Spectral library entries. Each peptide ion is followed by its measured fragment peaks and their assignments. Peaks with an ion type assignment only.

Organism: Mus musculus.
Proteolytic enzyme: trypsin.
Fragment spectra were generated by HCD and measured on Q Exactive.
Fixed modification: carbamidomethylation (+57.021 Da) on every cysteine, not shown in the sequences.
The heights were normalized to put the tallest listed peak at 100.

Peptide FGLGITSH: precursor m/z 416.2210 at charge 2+
1. 120.081 100 = imm F
2. 143.118 10 = int(GL-CO)
3. 156.077 55 = y1
4. 171.113 5 = int(GL)
5. 177.102 11 = a2
6. 187.144 2 = int(IT-CO)
7. 197.129 2 = int(IT-H2O)
8. 205.097 15 = b2
9. 215.139 2 = int(IT)
10. 225.098 11 = y2-H2O
11. 228.134 4 = int(GLG)
12. 243.109 26 = y2
13. 254.152 2 = int(GIT-H2O)
14. 272.159 3 = int(GIT)
15. 326.146 3 = y3-H2O
16. 344.156 19 = y3
17. 457.243 3 = y4
18. 496.250 2 = y5-H2O
19. 514.262 15 = y5
20. 627.347 3 = y6
21. 684.367 6 = y7
How sure: almost certain

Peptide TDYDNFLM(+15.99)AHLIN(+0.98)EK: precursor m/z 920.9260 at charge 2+
1. 129.102 34 = y1-H2O
2. 130.086 19 = y1-NH3
3. 136.076 100 = imm Y
4. 147.113 26 = y1
5. 189.087 23 = a2
6. 217.082 55 = b2
7. 230.077 15 = int(DN)
8. 251.102 16 = int(DY-CO)
9. 258.145 65 = y2-H2O
10. 276.155 55 = y2
11. 279.097 26 = int(DY)
12. 322.187 16 = int(AHL)
13. 377.145 10 = int(DNF)
14. 391.181 54 = y3
15. 393.141 17 = int(YDN)
16. 469.222 15 = int(LM(+15.99)AH)
17. 477.165 11 = b4-H2O
18. 479.261 12 = int(HLIN(+0.98))
19. 495.174 15 = b4
20. 504.266 27 = y4
21. 592.190 12 = b5-NH3
22. 617.352 21 = y5
23. 754.414 21 = y6
24. 756.276 13 = b6
25. 825.453 21 = y7
26. 908.485 25 = y8-CH4SO
27. 972.483 15 = y8
28. 1021.565 32 = y9-CH4SO
29. 1085.572 13 = y9
30. 1160.501 10 = b10-CH4SO
31. 1168.644 11 = y10-CH4SO
32. 1282.684 10 = y11-CH4SO
How sure: almost certain